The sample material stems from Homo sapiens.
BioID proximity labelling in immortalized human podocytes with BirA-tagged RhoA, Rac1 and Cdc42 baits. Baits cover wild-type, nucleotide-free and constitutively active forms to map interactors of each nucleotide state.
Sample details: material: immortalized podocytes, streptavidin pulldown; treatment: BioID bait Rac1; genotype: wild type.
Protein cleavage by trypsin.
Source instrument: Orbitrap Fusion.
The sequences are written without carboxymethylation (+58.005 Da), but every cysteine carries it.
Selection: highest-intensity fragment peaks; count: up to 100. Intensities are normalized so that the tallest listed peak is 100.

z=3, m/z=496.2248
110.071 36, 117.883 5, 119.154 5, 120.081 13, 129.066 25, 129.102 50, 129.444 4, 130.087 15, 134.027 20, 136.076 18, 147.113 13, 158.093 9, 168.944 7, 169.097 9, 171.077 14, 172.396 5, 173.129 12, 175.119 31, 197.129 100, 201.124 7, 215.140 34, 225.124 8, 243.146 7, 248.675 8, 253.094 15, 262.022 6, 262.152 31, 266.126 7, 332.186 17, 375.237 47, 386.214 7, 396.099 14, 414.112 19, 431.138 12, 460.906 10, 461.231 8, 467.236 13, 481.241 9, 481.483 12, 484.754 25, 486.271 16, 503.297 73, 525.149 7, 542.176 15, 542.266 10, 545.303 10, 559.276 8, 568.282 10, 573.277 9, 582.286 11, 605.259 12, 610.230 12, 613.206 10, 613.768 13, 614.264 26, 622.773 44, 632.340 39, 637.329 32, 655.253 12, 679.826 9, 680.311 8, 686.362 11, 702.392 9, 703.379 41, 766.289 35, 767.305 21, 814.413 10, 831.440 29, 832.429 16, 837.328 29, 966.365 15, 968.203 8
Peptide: EICDHQAEQLSR
Estimated probability: 99%
Close rivals: none in contention
Elemental formula: C59H95N19O24S; Calculated monoisotopic mass: 1485.6518 Da; Intensity explained: 51%; Bonds covered: 10 of 11; Taxon: Homo sapiens; Neutral mass: 1485.653 Da
Peaks accounted for:
y4 503.297
y3 375.237
y10^2 622.773
y6 703.379
y5 632.340
imm(H) 110.071
b6-18 766.289
a2 215.140
y1 175.119
y2 262.152
y7 831.440
b7-18 837.328
y10-17^2 614.264
y8^2 484.754
int. CDH 414.112
y4-17 486.271
int. DH 253.094
b8-18 966.365
y10-18^2 613.768
int. LS-28 173.129
y9^2 542.266
y7-17 814.413
y1-17 158.093
b2-18 225.124
y4-18^2 243.146
int. LS 201.124
int. HQ 266.126